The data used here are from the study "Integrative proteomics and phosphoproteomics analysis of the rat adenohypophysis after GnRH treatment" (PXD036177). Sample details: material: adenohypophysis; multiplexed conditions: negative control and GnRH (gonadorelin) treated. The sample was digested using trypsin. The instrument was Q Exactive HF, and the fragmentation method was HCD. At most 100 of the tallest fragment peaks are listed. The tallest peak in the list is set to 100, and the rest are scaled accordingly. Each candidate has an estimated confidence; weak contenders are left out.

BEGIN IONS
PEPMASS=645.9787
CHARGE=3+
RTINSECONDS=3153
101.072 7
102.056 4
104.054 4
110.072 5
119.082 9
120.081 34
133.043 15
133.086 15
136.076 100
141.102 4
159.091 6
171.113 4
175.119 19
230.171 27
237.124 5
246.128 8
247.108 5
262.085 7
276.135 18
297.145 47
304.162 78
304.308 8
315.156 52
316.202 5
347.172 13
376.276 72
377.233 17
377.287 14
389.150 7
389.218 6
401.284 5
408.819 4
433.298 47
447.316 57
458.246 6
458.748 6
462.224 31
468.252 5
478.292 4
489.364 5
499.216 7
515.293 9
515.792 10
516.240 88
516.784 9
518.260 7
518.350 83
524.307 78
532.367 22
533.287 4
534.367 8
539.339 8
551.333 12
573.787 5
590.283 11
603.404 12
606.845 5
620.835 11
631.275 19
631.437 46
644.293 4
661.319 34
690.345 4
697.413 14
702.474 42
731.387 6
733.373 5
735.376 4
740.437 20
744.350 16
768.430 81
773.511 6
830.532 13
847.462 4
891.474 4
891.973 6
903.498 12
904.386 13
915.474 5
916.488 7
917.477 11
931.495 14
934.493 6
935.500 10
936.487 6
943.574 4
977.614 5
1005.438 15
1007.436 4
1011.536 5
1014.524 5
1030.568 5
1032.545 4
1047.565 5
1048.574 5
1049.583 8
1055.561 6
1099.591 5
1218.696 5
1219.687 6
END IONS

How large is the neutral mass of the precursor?
That works out to 1934.914 Da: (m/z − 1.00728) × 3.

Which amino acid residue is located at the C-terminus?
Arginine, symbol R.

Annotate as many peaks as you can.
102.056 is imm. E, 120.081 is imm. F, 133.043 is imm. C(cam), 136.076 is imm. Y, 175.119 is y1, 230.171 is cleaved tag, 304.162 is y2, 377.233 is b1, 389.150 is int(C(+57.02)LD), 499.216 is y4-NH3, 516.240 is y4, 524.307 is b2, 631.275 is y5, 740.437 is a4, 744.350 is y6, 768.430 is b4, 903.498 is a5, 904.386 is y7, 931.495 is b5, 1005.438 is y8, 1014.524 is b6-H2O, 1032.545 is b6

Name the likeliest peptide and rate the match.
(+229.16)-FFPFYTC(+57.02)LDPDER
Posterior probability: 99%